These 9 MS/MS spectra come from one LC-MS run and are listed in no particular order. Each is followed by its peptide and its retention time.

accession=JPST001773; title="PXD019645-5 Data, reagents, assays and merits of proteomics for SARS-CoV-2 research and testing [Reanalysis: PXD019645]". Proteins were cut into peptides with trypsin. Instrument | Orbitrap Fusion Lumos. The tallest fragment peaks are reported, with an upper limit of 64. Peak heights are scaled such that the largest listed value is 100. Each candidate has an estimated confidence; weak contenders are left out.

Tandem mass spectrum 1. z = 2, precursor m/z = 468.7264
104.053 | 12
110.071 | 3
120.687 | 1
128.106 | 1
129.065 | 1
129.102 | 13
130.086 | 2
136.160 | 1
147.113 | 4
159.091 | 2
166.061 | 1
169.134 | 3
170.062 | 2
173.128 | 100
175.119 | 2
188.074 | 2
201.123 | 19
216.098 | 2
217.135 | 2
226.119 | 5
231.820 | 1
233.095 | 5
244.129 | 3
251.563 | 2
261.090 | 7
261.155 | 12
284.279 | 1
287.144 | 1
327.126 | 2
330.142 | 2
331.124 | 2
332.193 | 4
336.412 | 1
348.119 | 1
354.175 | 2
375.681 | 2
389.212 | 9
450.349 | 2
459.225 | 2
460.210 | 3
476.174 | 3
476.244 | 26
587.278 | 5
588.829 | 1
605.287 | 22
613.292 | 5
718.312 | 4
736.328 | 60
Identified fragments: y1 at 147.113 | y2 at 261.155 | y3 at 332.193 | y4 at 389.212 | y5 at 476.244 | y6 at 605.287 | y7 at 736.328 | b2 at 201.123 | y1-H2O at 129.102 | y1-NH3 at 130.086 | y2-NH3 at 244.129 | y6-H2O at 587.278 | y7-H2O at 718.312 | a2 at 173.128 | prec-NH3(2+) at 460.210 | GA internal at 129.065 | SGA internal at 216.098 | ME-CO internal at 233.095 | ME internal at 261.090 | SGAN internal at 330.142 | MES internal at 348.119 | immonium M at 104.053
Leading candidate: SLMESGANK
Probability: 0.99
Also possible: nothing close
Elution time: 4.0 minutes

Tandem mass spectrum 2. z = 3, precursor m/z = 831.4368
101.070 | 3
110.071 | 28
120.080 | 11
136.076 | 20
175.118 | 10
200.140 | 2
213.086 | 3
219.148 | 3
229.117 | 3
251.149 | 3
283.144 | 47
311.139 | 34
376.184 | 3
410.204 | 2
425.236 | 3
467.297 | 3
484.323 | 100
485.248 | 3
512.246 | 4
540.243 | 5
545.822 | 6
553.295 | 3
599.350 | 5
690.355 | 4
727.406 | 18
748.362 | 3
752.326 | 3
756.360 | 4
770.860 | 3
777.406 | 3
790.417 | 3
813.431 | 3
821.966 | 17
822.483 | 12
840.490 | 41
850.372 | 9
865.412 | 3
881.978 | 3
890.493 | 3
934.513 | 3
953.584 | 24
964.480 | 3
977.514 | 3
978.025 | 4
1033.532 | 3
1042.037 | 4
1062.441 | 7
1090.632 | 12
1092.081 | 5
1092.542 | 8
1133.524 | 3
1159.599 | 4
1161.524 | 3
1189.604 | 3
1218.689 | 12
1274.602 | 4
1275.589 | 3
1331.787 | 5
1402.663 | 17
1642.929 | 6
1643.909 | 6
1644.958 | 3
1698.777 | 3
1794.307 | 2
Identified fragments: y1 at 175.118 | y4 at 484.323 | y5 at 599.350 | y6 at 727.406 | y7 at 840.490 | y8 at 953.584 | y9 at 1090.632 | y9(2+) at 545.822 | y10 at 1218.689 | y11 at 1331.787 | y14 at 1642.929 | y14(2+) at 821.966 | y15(2+) at 890.493 | y17(2+) at 977.514 | y18(2+) at 1042.037 | b2 at 311.139 | b3 at 410.204 | b7 at 850.372 | b9 at 1062.441 | b10 at 1161.524 | b11 at 1274.602 | b12 at 1402.663 | b20(2+) at 1159.599 | y4-NH3 at 467.297 | y7-H2O at 822.483 | y15-NH3(2+) at 881.978 | y18-NH3(2+) at 1033.532 | a2 at 283.144 | a10 at 1133.524 | PD internal at 213.086 | VE internal at 229.117 | HL internal at 251.149 | FVE internal at 376.184 | PDVI internal at 425.236 | PDVIQ internal at 553.295 | PDVIQH internal at 690.355 | immonium Q at 101.070 | immonium H at 110.071 | immonium F at 120.080 | immonium Y at 136.076
Leading candidate: YFVESSHPDVIQHLLQDPVIR
Probability: 0.99
Also possible: nothing close
Elution time: 13.2 minutes

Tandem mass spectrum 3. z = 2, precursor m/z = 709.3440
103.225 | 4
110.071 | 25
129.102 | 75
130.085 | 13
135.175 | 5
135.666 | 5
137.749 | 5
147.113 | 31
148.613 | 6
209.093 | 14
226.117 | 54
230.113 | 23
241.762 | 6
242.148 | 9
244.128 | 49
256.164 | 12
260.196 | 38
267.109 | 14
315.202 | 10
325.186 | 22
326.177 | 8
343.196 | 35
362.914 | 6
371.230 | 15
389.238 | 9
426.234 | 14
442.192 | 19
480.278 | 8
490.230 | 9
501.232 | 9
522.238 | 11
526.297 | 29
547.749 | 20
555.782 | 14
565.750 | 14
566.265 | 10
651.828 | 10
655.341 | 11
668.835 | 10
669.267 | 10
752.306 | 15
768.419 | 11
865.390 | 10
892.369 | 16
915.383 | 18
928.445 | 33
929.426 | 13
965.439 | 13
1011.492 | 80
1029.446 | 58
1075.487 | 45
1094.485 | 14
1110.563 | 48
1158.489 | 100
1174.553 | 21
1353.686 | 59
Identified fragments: y1 at 147.113 | y2 at 260.196 | y3 at 389.238 | y4 at 526.297 | y5 at 655.341 | y6 at 768.419 | y7 at 928.445 | y8 at 1075.487 | y9 at 1174.553 | y10(2+) at 651.828 | b2 at 244.128 | b3 at 343.196 | b4 at 490.230 | b8 at 1029.446 | b9 at 1158.489 | y1-H2O at 129.102 | y1-NH3 at 130.085 | y3-H2O at 371.230 | y8-CH4SO at 1011.492 | y9-CH4SO at 1110.563 | b2-H2O at 226.117 | b3-H2O at 325.186 | b4-CH4SO at 426.234 | b9-CH4SO at 1094.485 | a3 at 315.202 | EH internal at 267.109 | immonium H at 110.071
Leading candidate: DKVM[Oxidation]C[Carbamidomethyl]IEHEIK
Probability: 0.99
Also possible: nothing close
Elution time: 5.3 minutes

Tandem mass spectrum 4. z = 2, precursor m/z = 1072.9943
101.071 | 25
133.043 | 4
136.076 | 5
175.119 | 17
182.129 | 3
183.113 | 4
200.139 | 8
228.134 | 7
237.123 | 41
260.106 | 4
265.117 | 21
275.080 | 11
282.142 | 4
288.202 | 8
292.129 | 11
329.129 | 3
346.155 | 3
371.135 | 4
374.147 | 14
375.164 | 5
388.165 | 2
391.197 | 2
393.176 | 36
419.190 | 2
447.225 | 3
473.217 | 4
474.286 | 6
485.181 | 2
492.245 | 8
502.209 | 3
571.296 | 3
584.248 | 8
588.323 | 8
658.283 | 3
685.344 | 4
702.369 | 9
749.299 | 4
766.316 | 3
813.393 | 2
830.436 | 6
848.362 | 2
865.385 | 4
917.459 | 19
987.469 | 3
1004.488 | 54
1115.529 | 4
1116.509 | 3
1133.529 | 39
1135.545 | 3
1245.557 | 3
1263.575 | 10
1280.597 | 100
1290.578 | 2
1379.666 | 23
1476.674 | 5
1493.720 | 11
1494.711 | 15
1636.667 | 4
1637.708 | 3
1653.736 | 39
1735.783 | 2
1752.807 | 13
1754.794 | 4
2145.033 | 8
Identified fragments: y1 at 175.119 | y2 at 288.202 | y4 at 588.323 | y5 at 702.369 | y7 at 917.459 | y8 at 1004.488 | y9 at 1133.529 | y10 at 1280.597 | y11 at 1379.666 | y12 at 1493.720 | y13 at 1653.736 | y14 at 1752.807 | b2 at 265.117 | b3 at 393.176 | b4 at 492.245 | b6 at 766.316 | b7 at 865.385 | y4-NH3 at 571.296 | y5-NH3 at 685.344 | y6-NH3 at 813.393 | y8-NH3 at 987.469 | y9-H2O at 1115.529 | y9-NH3 at 1116.509 | y10-NH3 at 1263.575 | y12-NH3 at 1476.674 | y14-NH3 at 1735.783 | b3-H2O at 375.164 | b7-NH3 at 848.362 | a2 at 237.123 | QV-CO internal at 200.139 | QV internal at 228.134 | VC[Carbamidomethyl] internal at 260.106 | C[Carbamidomethyl]N internal at 275.080 | YQ internal at 292.129 | VC[Carbamidomethyl]N internal at 374.147 | QVC[Carbamidomethyl] internal at 388.165 | YQV internal at 391.197 | VC[Carbamidomethyl]NV internal at 473.217 | QVC[Carbamidomethyl]N internal at 502.209 | immonium Q at 101.071 | immonium C(cam) at 133.043 | immonium Y at 136.076 | y12 M+1 at 1494.711
Leading candidate: TYQVC[Carbamidomethyl]NVFESSQNNWLR
Probability: 0.99
Also possible: nothing close
Elution time: 13.1 minutes

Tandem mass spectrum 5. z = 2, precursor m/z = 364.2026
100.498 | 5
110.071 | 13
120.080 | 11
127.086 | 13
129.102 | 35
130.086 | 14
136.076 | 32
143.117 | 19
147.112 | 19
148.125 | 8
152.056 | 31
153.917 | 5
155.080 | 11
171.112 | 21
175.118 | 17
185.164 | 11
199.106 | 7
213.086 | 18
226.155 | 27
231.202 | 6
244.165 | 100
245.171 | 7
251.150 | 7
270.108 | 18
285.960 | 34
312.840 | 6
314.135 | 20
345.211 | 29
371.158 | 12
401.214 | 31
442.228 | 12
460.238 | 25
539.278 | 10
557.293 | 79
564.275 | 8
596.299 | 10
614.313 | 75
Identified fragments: y1 at 147.112 | y2 at 244.165 | y3 at 345.211 | y4 at 460.238 | y5 at 557.293 | y6 at 614.313 | b2 at 171.112 | y1-H2O at 129.102 | y1-NH3 at 130.086 | y2-H2O at 226.155 | y4-H2O at 442.228 | y5-H2O at 539.278 | y6-H2O at 596.299 | a2 at 143.117 | GP-CO internal at 127.086 | GP internal at 155.080 | TP internal at 199.106 | PD internal at 213.086 | GPD internal at 270.108 | PDT internal at 314.135
Leading candidate: LGPDTPK
Probability: 0.99
Also possible: nothing close
Elution time: 4.2 minutes

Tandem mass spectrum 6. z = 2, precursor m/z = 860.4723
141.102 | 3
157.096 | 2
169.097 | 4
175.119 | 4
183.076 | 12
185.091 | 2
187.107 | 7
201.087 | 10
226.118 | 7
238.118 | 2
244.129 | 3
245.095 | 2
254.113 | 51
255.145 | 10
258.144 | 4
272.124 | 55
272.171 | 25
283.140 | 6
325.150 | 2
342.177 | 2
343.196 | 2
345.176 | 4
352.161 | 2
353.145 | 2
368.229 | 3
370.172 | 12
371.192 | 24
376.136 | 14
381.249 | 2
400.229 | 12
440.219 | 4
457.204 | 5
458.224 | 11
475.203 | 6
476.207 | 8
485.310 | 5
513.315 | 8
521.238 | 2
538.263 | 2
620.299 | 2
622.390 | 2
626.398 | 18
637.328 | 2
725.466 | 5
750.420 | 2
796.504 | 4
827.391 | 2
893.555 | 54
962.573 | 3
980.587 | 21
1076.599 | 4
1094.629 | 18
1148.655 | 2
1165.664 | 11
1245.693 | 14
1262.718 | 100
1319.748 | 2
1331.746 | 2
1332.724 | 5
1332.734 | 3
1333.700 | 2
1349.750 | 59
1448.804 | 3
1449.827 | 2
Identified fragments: y1 at 175.119 | y2 at 272.171 | y3 at 400.229 | y4 at 513.315 | y5 at 626.398 | y6 at 725.466 | y7 at 796.504 | y8 at 893.555 | y9 at 980.587 | y10 at 1094.629 | y11 at 1165.664 | y12 at 1262.718 | y13 at 1349.750 | b2 at 201.087 | b3 at 272.124 | b4 at 371.192 | b5 at 458.224 | b9 at 827.391 | y2-NH3 at 255.145 | y9-H2O at 962.573 | y12-NH3 at 1245.693 | y13-H2O at 1331.746 | y13-NH3 at 1332.724 | b2-H2O at 183.076 | b3-H2O at 254.113 | a3 at 244.129 | a4 at 343.196 | PA-CO internal at 141.102 | SP-CO internal at 157.096 | PA internal at 169.097 | SP internal at 185.091 | VS internal at 187.107 | QP internal at 226.118 | SAV internal at 258.144 | PAN internal at 283.140 | SAVS internal at 345.176 | SPAN internal at 370.172 | PAVL internal at 381.249 | PANSPA internal at 538.263 | PAVLLQ internal at 622.390
Leading candidate: [Acetyl]-ASAVSPANSPAVLLQPR
Probability: 0.99
Also possible: nothing close
Elution time: 14.8 minutes

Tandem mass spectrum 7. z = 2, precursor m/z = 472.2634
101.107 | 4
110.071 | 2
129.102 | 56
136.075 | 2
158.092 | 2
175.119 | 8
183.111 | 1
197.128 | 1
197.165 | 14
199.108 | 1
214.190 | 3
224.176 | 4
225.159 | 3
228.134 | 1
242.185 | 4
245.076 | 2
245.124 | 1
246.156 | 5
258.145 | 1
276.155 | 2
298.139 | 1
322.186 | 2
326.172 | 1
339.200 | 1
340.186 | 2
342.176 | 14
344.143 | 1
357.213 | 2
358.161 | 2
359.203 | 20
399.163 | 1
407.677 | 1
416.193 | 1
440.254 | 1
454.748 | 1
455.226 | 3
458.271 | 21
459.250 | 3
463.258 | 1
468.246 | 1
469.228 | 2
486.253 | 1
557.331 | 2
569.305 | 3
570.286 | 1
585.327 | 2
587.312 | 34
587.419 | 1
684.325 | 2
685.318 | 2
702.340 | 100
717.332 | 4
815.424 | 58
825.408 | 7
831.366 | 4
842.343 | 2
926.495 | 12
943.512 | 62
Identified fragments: y1 at 175.119 | y3 at 359.203 | y4 at 458.271 | y5 at 587.312 | y6 at 702.340 | y7 at 815.424 | b2 at 242.185 | b3 at 357.213 | b4 at 486.253 | b5 at 585.327 | y1-NH3 at 158.092 | y2-NH3 at 245.124 | y3-NH3 at 342.176 | y5-H2O at 569.305 | y5-NH3 at 570.286 | y6-H2O at 684.325 | y6-NH3 at 685.318 | b2-H2O at 224.176 | b2-NH3 at 225.159 | b3-H2O at 339.200 | b3-NH3 at 340.186 | b4-H2O at 468.246 | b4-NH3 at 469.228 | a1 at 101.107 | a2 at 214.190 | a5 at 557.331 | prec-H2O(2+) at 463.258 | VP internal at 197.128 | DE internal at 245.076 | EVP internal at 326.172 | DEV internal at 344.143 | IDE internal at 358.161
Leading candidate: KIDEVPSR
Probability: 0.99
Also possible: nothing close
Elution time: 3.6 minutes

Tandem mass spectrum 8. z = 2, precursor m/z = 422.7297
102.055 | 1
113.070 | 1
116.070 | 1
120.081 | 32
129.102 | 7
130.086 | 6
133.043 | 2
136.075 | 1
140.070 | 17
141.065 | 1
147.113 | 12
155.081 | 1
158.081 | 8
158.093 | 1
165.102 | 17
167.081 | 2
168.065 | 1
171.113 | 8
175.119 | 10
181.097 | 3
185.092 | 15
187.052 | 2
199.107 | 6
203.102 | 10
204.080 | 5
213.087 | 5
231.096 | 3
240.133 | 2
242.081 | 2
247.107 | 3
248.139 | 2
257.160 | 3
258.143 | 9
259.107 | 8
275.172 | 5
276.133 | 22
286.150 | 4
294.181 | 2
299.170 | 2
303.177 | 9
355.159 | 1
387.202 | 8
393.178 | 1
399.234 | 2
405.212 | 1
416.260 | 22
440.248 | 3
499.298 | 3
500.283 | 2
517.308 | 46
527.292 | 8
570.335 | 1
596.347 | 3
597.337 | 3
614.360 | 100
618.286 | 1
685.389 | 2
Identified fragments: y1 at 175.119 | y2 at 303.177 | y3 at 416.260 | y4 at 517.308 | y5 at 614.360 | b2 at 231.096 | y1-NH3 at 158.093 | y2-NH3 at 286.150 | y3-NH3 at 399.234 | y4-H2O at 499.298 | y4-NH3 at 500.283 | y5-H2O at 596.347 | y5-NH3 at 597.337 | y5-NH3(2+) at 299.170 | b2-H2O at 213.087 | a1 at 102.055 | a2 at 203.102 | TP-CO internal at 171.113 | TP-H2O internal at 181.097 | TP internal at 199.107 | PTLQ internal at 440.248
Leading candidate: ETPTLQR
Probability: 0.98
Also possible: nothing close
Elution time: 4.4 minutes

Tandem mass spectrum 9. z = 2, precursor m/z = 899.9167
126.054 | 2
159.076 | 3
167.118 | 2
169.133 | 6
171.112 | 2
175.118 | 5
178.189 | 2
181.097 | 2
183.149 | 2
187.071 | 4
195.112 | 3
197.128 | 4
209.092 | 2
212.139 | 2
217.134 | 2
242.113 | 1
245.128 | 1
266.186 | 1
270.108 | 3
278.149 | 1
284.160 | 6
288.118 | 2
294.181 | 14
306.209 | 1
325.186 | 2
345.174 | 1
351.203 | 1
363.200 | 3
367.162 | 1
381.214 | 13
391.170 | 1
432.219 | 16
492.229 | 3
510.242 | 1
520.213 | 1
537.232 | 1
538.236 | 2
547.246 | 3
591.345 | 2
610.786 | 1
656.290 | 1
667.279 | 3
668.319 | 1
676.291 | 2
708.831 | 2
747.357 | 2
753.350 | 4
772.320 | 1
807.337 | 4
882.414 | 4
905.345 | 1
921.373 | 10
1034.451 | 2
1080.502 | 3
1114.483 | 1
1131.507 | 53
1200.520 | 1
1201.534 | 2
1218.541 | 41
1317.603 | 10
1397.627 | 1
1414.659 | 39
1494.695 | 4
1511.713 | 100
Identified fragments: y1 at 175.118 | y3 at 432.219 | y4 at 547.246 | y5 at 676.291 | y7 at 921.373 | y8 at 1034.451 | y9 at 1131.507 | y10 at 1218.541 | y11 at 1317.603 | y12 at 1414.659 | y13 at 1511.713 | b2 at 187.071 | b3 at 288.118 | b7 at 668.319 | y9-NH3 at 1114.483 | y10-H2O at 1200.520 | y12-NH3 at 1397.627 | y13-NH3 at 1494.695 | b3-H2O at 270.108 | b4-H2O at 367.162 | a2 at 159.076 | PP-CO internal at 167.118 | PV-CO internal at 169.133 | PP internal at 195.112 | PV internal at 197.128 | PVS internal at 284.160 | PPV internal at 294.181 | PIN internal at 325.186 | PPVS internal at 381.214 | PPVSPI internal at 591.345
Leading candidate: DATPPVSPINMEDQER
Probability: 0.99
Also possible: nothing close
Elution time: 10.7 minutes